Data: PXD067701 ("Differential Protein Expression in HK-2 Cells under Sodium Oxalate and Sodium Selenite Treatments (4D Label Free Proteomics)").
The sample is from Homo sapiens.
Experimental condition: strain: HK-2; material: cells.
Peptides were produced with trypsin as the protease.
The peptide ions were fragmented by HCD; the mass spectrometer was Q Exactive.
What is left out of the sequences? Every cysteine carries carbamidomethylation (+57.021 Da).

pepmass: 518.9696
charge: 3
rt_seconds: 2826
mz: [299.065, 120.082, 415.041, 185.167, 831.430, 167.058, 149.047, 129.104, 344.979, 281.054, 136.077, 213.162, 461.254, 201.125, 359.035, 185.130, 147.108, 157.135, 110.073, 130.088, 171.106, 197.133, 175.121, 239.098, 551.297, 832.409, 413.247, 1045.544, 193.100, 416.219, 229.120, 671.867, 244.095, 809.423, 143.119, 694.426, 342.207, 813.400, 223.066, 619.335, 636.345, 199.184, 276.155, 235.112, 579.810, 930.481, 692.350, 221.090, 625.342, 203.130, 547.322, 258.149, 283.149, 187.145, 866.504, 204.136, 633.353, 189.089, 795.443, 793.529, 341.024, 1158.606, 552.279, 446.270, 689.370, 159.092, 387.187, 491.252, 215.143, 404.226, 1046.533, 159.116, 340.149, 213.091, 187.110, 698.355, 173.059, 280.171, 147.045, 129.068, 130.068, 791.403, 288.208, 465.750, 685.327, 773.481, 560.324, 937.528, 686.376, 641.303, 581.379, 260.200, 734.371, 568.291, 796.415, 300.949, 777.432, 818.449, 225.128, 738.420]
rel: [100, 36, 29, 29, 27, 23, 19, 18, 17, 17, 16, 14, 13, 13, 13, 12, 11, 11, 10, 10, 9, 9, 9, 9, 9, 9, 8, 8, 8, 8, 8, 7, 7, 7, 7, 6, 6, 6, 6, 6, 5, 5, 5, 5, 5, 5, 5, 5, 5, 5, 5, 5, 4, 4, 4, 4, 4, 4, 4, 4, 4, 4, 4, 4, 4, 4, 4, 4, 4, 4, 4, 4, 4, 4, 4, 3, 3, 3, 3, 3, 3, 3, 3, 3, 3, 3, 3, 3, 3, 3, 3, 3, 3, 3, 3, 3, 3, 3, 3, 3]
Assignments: y1-H2O = 129.104; y2-NH3++ = 130.068; y1-NH3 = 130.088; a2 = 185.167; b2 = 213.162; y2-H2O = 258.149; y2 = 276.155; y3-NH3 = 387.187; y7++ = 416.219; y8++ = 465.750; y4 = 491.252; y10++ = 579.810; y5 = 619.335; y11++ = 636.345; y12++ = 671.867; y6 = 734.371; y7-H2O = 813.400; y7 = 831.430; y8 = 930.481; y10 = 1158.606
Top candidate: VLALLDVPDKSQEK
Reliability: 0.99
PTMs: none
Theoretical neutral mass: 1553.8665 Da
Precursor mass error: +13.2 ppm
Backbone bonds with an ion: 9 of 13
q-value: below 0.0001
Species: Homo sapiens
Precursor neutral mass: 1553.887 Da
Order taken from the database: V1-L2, L5-D6, S11-Q12, E13-K14